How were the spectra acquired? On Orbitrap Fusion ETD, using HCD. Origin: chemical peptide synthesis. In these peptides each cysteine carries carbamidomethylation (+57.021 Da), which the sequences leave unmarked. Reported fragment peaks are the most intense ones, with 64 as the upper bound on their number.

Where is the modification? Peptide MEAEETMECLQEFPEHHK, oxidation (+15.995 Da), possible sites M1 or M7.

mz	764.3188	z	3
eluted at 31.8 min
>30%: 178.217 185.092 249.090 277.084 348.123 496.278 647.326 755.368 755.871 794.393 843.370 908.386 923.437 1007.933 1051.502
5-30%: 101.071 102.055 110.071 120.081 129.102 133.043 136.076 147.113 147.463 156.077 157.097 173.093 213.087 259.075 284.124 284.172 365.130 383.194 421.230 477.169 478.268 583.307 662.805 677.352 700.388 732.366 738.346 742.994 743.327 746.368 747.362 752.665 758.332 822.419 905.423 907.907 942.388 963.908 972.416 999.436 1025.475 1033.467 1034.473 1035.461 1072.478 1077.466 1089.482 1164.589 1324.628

The fragment evidence, b2 at 277.084, b3 at 348.123 and y16²⁺ at 1007.933, agrees with M1 but not with M7. Position of the modification: M1. Written out: M(ox)EAEETMECLQEFPEHHK.

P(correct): 99%
Fragment annotation:
* 101.071 = immonium Q
* 102.055 = immonium E
* 110.071 = immonium H
* 120.081 = immonium F
* 129.102 = y1-H2O
* 133.043 = immonium C(cam)
* 147.113 = y1
* 213.087 = b2-CH4SO
* 249.090 = a2
* 259.075 = b2-H2O
* 277.084 = b2
* 284.124 = b3-CH4SO
* 284.172 = y2
* 348.123 = b3
* 421.230 = y3
* 477.169 = b4
* 647.326 = y5
* 662.805 = y10²⁺
* 742.994 = prec-CH4SO³⁺
* 794.393 = y6
* 843.370 = y13²⁺
* 905.423 = y7-H2O
* 907.907 = y14²⁺
* 923.437 = y7
* 963.908 = y15-NH3²⁺
* 972.416 = y15²⁺
* 999.436 = y16-NH3²⁺
* 1007.933 = y16²⁺
* 1034.473 = y8-NH3
* 1035.461 = y8-NH3 iso1
* 1051.502 = y8
* 1164.589 = y9
* 1324.628 = y10